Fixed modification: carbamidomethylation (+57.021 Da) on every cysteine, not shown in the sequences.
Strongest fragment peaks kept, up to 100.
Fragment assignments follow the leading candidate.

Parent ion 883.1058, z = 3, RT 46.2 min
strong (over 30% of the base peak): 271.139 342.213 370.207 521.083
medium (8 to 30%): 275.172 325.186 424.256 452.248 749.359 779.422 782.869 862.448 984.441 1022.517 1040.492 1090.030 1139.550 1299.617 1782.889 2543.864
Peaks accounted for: [(271.139, "b3"), (370.207, "b4"), (342.213, "a4"), (1090.030, "y20++"), (275.172, "y3"), (1040.492, "y19++"), (779.422, "y7"), (1022.517, "y10"), (1139.550, "y21++"), (782.869, "y14++"), (1299.617, "y12"), (452.248, "b5-NH3")]
Peptide: VGNVVVLTGDEHQNYAGDLYLDGAK
Match confidence: high, 90%
PTMs: none
Theoretical neutral mass: 2646.2926 Da
Precursor error: +1.1 ppm
Matched intensity: 58%
Cleavages seen: 9 of 24
Protein: Alkaline phosphatase (CCNA_01636, A0A0H3C7W8)
Protein's organism: Caulobacter vibrioides
Neutral mass: 2646.296 Da
Residues whose order the peaks leave open: V1-N3, L7-E11, H12-Q13, N14-Y15, A16-D18, L19-D22, G23-K25

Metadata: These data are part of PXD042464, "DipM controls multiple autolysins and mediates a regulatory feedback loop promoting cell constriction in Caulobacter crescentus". The sample material stems from Caulobacter vibrioides. Recorded for this sample: strain: NA1000 derivative; material: cells; extract: anti-FLAG co-immunoprecipitation after formaldehyde crosslinking. The peptides come from proteins digested with trypsin. Measured on Q Exactive Plus (HCD).